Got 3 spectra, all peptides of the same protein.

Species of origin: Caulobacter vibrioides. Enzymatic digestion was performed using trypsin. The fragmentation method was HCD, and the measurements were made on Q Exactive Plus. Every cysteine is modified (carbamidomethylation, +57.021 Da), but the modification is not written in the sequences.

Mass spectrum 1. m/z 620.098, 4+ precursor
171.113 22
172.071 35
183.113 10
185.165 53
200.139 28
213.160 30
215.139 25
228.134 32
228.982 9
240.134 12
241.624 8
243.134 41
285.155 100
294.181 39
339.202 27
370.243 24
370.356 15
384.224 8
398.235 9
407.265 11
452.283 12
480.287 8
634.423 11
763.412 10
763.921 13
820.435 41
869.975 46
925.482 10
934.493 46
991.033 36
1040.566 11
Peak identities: b2 (171.113) | GN internal (172.071) | LV-CO internal (185.165) | NL-CO internal (200.139) | LV internal (213.160) | LE-CO internal (215.139) | NL internal (228.134) | LE internal (243.134) | b3 (285.155) | y2 (294.181) | a4 (370.243) | GNLV internal (384.224) | b4 (398.235) | y3 (407.265) | b5-NH3 (480.287) | y5 (634.423) | y13++ (763.412) | y14++ (820.435) | y15++ (869.975) | y16-H2O++ (925.482) | y16++ (934.493) | y17++ (991.033) | y18++ (1040.566)
Ranking:
  LGNLVLEVNGLEKEYGDKVLFK (confidence 0.99)

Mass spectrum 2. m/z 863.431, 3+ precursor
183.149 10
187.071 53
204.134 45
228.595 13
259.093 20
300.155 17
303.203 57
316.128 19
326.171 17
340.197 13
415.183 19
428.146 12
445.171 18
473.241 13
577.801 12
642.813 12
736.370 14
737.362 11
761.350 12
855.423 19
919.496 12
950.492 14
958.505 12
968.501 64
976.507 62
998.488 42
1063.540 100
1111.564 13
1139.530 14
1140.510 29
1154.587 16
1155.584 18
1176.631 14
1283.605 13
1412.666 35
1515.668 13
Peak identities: b2 (187.071) | y2 (204.134) | EE internal (259.093) | b3 (300.155) | y3 (303.203) | WE internal (316.128) | LDP internal (326.171) | PNK internal (340.197) | b4 (415.183) | WEE internal (445.171) | b10++ (577.801) | b7-H2O (736.370) | b8 (855.423) | y9 (919.496) | b9-H2O (950.492) | y10-H2O (958.505) | b9 (968.501) | y10 (976.507) | y11 (1063.540) | b10 (1154.587) | b10 M+1 (1155.584) | y12 (1176.631) | b11 (1283.605) | b12 (1412.666)
Ranking:
  DALDPNKTIWEEISGGTDVMIVGK (confidence 0.90)

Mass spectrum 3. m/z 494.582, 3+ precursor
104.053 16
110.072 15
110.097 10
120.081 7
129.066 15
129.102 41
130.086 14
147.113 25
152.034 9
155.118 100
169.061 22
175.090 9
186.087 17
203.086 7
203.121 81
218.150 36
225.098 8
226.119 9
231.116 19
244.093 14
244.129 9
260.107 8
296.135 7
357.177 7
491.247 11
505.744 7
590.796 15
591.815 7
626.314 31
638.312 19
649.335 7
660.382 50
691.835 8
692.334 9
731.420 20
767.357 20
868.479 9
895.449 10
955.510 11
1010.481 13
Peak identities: imm. M (104.053) | imm. F (120.081) | AG internal (129.066) | y1-H2O (129.102) | y1-NH3 (130.086) | y1 (147.113) | MA-CO internal (175.090) | MA internal (203.086) | a2 (203.121) | y2 (218.150) | b2 (231.116) | DK internal (244.129) | MAG internal (260.107) | AGLD internal (357.177) | y5 (491.247) | y9++ (505.744) | y11++ (590.796) | y12++ (626.314) | y6 (638.312) | y13++ (691.835) | y13++ M+1 (692.334) | y7 (767.357) | y8 (895.449) | y9 (1010.481)
Ranking:
  VMAGLDKEFSGEAK (confidence 0.99)
Further peaks fit a co-eluting peptide: GQDGAVSHAPAFLGR (3+), giving b2 (186.087) | y6 (660.382) | y7 (731.420) | y8 (868.479) | y9 (955.510)

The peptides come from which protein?
Energy-dependent translational throttle protein EttA (ettA, A0A0H3CA59).

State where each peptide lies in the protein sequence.
VMAGLDKEFSGEAK (52-65), LGNLVLEVNGLEKEYGDKVLFK (319-340), DALDPNKTIWEEISGGTDVMIVGK (396-419).

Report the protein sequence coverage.
60 of the 555 residues, or 11%.